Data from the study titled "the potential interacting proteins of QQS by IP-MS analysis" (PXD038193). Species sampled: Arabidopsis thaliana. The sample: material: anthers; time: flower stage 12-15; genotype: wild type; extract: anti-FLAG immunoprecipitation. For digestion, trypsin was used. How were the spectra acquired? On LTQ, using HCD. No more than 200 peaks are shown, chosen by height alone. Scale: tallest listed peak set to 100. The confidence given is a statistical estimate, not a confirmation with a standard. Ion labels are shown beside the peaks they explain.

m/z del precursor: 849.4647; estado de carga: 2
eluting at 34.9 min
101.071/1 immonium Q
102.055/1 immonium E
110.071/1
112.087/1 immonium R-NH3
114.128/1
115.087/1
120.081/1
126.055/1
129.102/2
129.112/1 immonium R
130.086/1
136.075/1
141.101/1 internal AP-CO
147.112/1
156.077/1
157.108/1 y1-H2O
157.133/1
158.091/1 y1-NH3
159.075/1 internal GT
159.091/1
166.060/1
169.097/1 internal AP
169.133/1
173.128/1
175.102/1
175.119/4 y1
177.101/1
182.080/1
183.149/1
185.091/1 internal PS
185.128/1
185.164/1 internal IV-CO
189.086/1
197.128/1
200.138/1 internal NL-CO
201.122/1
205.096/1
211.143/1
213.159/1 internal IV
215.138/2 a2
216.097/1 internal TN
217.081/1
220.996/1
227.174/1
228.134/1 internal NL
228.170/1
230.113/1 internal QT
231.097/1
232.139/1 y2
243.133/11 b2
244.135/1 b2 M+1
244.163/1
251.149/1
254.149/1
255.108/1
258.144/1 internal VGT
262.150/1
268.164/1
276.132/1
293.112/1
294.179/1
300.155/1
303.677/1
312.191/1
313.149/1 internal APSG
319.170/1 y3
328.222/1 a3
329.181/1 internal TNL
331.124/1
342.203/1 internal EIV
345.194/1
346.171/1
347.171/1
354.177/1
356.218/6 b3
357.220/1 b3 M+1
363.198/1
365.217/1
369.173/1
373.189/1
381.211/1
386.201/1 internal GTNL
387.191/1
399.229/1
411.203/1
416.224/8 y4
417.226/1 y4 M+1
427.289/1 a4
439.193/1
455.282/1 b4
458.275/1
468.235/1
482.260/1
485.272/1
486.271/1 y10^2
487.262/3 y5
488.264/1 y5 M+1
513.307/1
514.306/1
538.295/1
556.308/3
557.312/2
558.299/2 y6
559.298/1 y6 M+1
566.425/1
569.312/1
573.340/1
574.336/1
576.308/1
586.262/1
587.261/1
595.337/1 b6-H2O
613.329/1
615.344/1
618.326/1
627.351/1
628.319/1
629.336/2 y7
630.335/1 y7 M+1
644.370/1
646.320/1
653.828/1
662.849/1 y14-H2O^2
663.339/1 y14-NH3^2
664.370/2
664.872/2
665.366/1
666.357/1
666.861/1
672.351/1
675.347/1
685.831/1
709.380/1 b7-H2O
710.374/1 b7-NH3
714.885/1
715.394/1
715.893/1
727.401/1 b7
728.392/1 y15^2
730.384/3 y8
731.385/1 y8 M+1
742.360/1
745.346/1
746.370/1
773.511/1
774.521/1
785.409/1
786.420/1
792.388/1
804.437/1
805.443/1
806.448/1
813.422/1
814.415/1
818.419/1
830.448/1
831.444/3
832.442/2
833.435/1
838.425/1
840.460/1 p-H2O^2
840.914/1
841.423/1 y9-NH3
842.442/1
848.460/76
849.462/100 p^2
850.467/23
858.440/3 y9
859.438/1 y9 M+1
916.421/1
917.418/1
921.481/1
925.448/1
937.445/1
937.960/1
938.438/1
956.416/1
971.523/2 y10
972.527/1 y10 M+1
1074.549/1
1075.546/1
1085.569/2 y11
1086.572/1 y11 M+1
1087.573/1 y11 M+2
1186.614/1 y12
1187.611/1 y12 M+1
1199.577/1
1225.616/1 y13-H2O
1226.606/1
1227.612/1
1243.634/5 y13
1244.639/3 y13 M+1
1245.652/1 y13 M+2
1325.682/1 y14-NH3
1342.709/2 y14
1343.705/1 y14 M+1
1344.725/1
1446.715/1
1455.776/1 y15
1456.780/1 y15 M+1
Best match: IEIVGTNLQTAAAPSGR 0.99
Molecular formula: C72H124N22O25; Mass error: +2.4 ppm; Matched intensity: 52%; Cleavages seen: 15 of 16; Observed mass: 1696.915 Da